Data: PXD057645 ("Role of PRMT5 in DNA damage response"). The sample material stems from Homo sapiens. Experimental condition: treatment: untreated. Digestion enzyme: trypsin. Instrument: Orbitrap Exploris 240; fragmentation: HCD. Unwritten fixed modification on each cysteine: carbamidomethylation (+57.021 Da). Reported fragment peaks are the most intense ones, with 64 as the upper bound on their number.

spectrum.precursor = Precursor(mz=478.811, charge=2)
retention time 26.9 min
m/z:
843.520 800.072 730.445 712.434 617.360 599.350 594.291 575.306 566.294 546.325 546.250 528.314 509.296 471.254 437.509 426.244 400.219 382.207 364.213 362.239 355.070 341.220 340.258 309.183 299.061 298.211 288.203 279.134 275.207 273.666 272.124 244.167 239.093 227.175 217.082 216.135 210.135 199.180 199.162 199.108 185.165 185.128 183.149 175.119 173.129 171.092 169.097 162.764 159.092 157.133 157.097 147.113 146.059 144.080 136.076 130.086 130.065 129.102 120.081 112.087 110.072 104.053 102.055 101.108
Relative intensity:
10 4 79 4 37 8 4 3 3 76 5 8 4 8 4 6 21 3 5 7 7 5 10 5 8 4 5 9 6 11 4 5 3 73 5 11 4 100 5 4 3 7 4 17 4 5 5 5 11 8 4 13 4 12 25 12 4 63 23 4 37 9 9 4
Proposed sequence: LLLAPSSKK
Estimated probability: 99%
PTMs: none | Elemental formula: C44H81N11O12 | Theoretical neutral mass: 955.6066 Da | Matched intensity: 66% | Bonds covered: 6 of 8 | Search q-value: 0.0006 | Protein: Helicase MOV-10 (MOV10, Q9HCE1) | Location: 809-817 | Protein's organism: Homo sapiens
Explained peaks: 101.108 (imm(K)), 129.102 (y1-H2O), 130.086 (y1-NH3), 147.113 (y1), 157.133 (internal LA-CO), 169.097 (internal AP), 185.128 (internal LA), 199.180 (a2), 216.135 (y4-H2O++), 227.175 (b2), 272.124 (internal PSS), 273.666 (y5++), 275.207 (y2), 298.211 (internal LLA), 309.183 (y6++), 340.258 (b3), 362.239 (y3), 400.219 (internal PSSK), 528.314 (y5-H2O), 546.325 (y5), 599.350 (y6-H2O), 617.360 (y6), 712.434 (y7-H2O), 730.445 (y7)